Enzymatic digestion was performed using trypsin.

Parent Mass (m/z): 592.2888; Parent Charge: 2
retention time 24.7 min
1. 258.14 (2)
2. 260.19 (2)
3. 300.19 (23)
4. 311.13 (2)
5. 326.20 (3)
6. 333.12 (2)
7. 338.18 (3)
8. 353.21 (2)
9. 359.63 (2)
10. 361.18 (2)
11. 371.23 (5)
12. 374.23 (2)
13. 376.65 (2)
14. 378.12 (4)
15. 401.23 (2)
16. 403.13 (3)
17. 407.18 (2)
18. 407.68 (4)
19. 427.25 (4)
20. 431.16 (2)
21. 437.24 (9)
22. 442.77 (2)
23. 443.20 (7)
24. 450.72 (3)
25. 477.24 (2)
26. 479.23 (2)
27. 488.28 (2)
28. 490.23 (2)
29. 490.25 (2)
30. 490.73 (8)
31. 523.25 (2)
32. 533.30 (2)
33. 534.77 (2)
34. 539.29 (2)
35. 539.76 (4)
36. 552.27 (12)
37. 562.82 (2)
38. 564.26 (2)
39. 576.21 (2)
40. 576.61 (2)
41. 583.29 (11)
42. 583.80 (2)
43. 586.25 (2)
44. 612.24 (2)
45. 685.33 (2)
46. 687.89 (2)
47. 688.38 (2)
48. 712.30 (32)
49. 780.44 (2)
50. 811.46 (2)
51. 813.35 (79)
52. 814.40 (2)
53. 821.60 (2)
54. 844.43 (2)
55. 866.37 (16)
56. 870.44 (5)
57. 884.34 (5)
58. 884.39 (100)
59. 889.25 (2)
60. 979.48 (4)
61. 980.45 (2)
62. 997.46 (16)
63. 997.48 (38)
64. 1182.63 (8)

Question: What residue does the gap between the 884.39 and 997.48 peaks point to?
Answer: The interval measures 113.09 and matches leucine or isoleucine (L/I), residue mass 113.08.

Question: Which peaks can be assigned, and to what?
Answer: y3 437.24, y4 552.27, y5 712.30, y6 813.35, y6++ 407.18, y7 884.39, y8 997.48, b3 300.19, b4 371.23, y7-H2O 866.37, y8-H2O 979.48, y8-NH3 980.45, y8-H2O++ 490.23, y8-NH3++ 490.73, y9-H2O++ 539.76, b4-H2O 353.21, p-H2O++ 583.29

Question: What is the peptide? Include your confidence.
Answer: SVIATC[Carbamidomethyl]DYVR
Estimated probability: 99%

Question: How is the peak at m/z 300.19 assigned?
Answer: Peak m/z 300.19 -> b3: the first 3 residues (SVI), charge 1+.

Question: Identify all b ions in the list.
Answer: b3 and b4.

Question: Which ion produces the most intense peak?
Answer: m/z 884.39 corresponds to y7, i.e. the last 7 residues (ATCDYVR), charge 1+.